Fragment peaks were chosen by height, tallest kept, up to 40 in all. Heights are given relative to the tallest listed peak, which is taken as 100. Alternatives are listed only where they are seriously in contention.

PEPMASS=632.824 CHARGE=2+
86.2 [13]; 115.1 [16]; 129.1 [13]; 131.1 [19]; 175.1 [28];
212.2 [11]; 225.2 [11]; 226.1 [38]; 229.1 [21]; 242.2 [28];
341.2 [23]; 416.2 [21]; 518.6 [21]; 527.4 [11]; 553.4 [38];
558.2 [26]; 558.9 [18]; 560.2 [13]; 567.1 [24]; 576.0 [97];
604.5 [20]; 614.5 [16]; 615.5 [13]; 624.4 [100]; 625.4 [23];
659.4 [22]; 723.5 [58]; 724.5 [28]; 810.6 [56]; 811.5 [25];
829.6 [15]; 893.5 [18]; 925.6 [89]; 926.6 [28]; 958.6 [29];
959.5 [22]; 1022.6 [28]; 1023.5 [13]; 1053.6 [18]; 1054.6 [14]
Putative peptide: GGPQDSVAHQLR, confident, 99%
PTMs: none
Monoisotopic mass: 1263.6320 Da
Intensity explained: 51%
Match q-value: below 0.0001
Source protein: Uncharacterized protein (TGME49_295420, A0A125YIK6)
Location: 499-510
Taxon: Toxoplasma gondii
Fragment annotation: immonium L/I = 86.2, b2 = 115.1, y1 = 175.1, b3 = 212.2, y3 = 416.2, y9²⁺ = 527.4, y4 = 553.4, y10²⁺ = 576.0, y11²⁺ = 604.5, y6 = 723.5, y6 iso1 = 724.5, y7 = 810.6, y7 iso1 = 811.5, y8 = 925.6, y8 iso1 = 926.6, y9 = 1053.6, y9 iso1 = 1054.6

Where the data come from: Biological source: Toxoplasma gondii. Proteolysis was carried out with trypsin. Instrument = Orbitrap Eclipse. The fragment scans are low resolution (about ±0.5 m/z).